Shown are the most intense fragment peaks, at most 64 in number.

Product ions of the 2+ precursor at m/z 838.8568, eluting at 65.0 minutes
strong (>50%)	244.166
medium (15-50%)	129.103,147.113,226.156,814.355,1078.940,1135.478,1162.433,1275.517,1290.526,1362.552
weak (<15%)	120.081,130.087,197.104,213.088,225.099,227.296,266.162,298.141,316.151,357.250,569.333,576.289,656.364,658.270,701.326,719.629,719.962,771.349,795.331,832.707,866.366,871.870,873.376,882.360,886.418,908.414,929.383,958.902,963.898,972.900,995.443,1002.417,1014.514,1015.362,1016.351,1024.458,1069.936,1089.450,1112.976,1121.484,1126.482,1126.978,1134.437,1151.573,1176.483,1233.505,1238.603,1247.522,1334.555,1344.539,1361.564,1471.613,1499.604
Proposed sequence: DSLAGGSSEGDFEYSR
Confidence: 0.90
Modifications: none
Elemental formula: C69H101N19O30
Bond coverage: 8 of 15
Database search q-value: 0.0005
Order not fixed by the main ion series: D1-L3, G10-D11, F12-R16
Identified fragments: 120.081 (immonium F), 298.141 (b3-H2O+), 316.151 (b3+), 701.326 (y5+), 873.376 (y7+), 1002.417 (y8+), 1089.450 (y9+), 1176.483 (y10+), 1233.505 (y11+), 1290.526 (y12+), 1344.539 (y13-NH3+), 1361.564 (y13+)

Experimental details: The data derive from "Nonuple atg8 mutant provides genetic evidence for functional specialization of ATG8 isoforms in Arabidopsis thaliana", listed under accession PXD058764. This one is from Arabidopsis thaliana. Sample conditions: strain: Col-0; material: seedlings, 7-day-old; extract: streptavidin pull-down of biotinylated proteins, on-bead trypsin digest. Digestion: trypsin. Run on Orbitrap Exploris 480, fragmented with HCD.